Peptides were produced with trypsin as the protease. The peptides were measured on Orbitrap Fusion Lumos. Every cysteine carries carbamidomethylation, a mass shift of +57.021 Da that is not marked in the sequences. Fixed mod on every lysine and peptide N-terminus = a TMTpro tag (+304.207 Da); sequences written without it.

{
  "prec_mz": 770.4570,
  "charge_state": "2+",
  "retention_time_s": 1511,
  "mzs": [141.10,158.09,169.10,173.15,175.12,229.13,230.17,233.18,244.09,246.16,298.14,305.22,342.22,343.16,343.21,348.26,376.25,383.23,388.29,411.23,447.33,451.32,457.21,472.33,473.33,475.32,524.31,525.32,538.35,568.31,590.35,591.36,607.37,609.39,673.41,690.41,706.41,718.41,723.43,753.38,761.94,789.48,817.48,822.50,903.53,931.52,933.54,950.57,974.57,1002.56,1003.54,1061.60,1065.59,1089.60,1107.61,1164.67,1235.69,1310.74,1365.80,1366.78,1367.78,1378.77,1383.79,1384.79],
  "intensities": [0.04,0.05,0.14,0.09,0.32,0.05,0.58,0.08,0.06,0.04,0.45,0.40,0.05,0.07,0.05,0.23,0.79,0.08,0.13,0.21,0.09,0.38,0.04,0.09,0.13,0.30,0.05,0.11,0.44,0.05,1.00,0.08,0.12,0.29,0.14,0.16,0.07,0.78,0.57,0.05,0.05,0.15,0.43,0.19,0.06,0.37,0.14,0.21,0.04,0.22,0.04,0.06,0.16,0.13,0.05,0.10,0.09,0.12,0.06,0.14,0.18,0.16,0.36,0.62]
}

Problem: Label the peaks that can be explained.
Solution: 451.32 [y1] | 538.35 [y2] | 609.39 [y3] | 723.43 [y4] | 822.50 [y5] | 950.57 [y6] | 1065.59 [y7] | 376.25 [b1] | 475.32 [b2] | 590.35 [b3] | 718.41 [b4] | 817.48 [b5] | 931.52 [b6] | 1002.56 [b7] | 706.41 [y4-NH3] | 933.54 [y6-NH3] | 348.26 [a1] | 447.33 [a2] | 690.41 [a4] | 789.48 [a5] | 903.53 [a6] | 974.57 [a7] | 761.94 [prec-NH3²⁺] | 244.09 [DQ internal] | 343.16 [VDQ internal] | 457.21 [DQVN internal] | 305.22 [intact tag]

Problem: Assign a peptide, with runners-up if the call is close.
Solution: AVDQVNASK
Estimated confidence: confident, 99%
Not ruled out: none in contention